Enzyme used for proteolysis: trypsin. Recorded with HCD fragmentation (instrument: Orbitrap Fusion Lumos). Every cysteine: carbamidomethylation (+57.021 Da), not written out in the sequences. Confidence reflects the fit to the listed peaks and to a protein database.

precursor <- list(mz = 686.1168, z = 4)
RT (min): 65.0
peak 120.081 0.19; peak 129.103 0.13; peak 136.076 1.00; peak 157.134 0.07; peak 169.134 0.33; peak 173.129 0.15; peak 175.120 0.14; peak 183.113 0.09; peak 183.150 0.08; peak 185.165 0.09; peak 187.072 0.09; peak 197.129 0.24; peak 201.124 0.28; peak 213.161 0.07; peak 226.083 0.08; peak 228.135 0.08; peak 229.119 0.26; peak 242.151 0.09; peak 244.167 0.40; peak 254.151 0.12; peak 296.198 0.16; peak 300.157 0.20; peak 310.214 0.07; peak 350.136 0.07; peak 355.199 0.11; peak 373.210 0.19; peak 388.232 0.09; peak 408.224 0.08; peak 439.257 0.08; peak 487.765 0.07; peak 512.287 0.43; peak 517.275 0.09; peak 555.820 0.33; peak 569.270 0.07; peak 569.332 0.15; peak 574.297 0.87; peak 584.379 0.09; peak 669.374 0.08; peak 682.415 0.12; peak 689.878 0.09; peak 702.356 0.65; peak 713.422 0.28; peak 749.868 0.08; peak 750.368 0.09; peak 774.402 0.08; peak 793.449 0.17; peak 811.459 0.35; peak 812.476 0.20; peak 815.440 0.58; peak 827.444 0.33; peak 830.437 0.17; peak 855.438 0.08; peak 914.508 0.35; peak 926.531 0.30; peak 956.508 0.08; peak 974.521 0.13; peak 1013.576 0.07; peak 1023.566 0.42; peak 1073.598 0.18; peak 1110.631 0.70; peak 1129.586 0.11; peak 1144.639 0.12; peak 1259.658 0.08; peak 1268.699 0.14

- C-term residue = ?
  Residue: arginine (R).

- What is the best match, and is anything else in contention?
  VTATPVLEYAGGSVQGTPVVLQGENVR (confidence 0.99)

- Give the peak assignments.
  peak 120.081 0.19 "?"; peak 129.103 0.13 "?"; peak 136.076 1.00 "immonium Y"; peak 157.134 0.07 "?"; peak 169.134 0.33 "int PV-CO"; peak 173.129 0.15 "a(2)"; peak 175.120 0.14 "y(1)"; peak 183.113 0.09 "b(2)-H2O"; peak 183.150 0.08 "?"; peak 185.165 0.09 "int VL-CO"; peak 187.072 0.09 "int GE"; peak 197.129 0.24 "int PV"; peak 201.124 0.28 "b(2)"; peak 213.161 0.07 "int VL"; peak 226.083 0.08 "?"; peak 228.135 0.08 "int VQ"; peak 229.119 0.26 "?"; peak 242.151 0.09 "int LQ"; peak 244.167 0.40 "a(3)"; peak 254.151 0.12 "b(3)-H2O"; peak 296.198 0.16 "int PVV"; peak 300.157 0.20 "?"; peak 310.214 0.07 "int PVL"; peak 350.136 0.07 "?"; peak 355.199 0.11 "b(4)-H2O"; peak 373.210 0.19 "b(4)"; peak 388.232 0.09 "y(3)"; peak 408.224 0.08 "y(7)++"; peak 439.257 0.08 "int PVLE"; peak 487.765 0.07 "?"; peak 512.287 0.43 "?"; peak 517.275 0.09 "y(4)"; peak 555.820 0.33 "y(10)++"; peak 569.270 0.07 "?"; peak 569.332 0.15 "b(6)"; peak 574.297 0.87 "y(5)"; peak 584.379 0.09 "?"; peak 669.374 0.08 "?"; peak 682.415 0.12 "b(7)"; peak 689.878 0.09 "y(13)-H2O++"; peak 702.356 0.65 "y(6)"; peak 713.422 0.28 "?"; peak 749.868 0.08 "?"; peak 750.368 0.09 "?"; peak 774.402 0.08 "?"; peak 793.449 0.17 "b(8)-H2O"; peak 811.459 0.35 "b(8)"; peak 812.476 0.20 "?"; peak 815.440 0.58 "y(7)"; peak 827.444 0.33 "?"; peak 830.437 0.17 "?"; peak 855.438 0.08 "?"; peak 914.508 0.35 "y(8)"; peak 926.531 0.30 "?"; peak 956.508 0.08 "b(9)-H2O"; peak 974.521 0.13 "b(9)"; peak 1013.576 0.07 "y(9)"; peak 1023.566 0.42 "?"; peak 1073.598 0.18 "?"; peak 1110.631 0.70 "y(10)"; peak 1129.586 0.11 "?"; peak 1144.639 0.12 "?"; peak 1259.658 0.08 "?"; peak 1268.699 0.14 "y(12)"

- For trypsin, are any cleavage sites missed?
  Zero missed sites.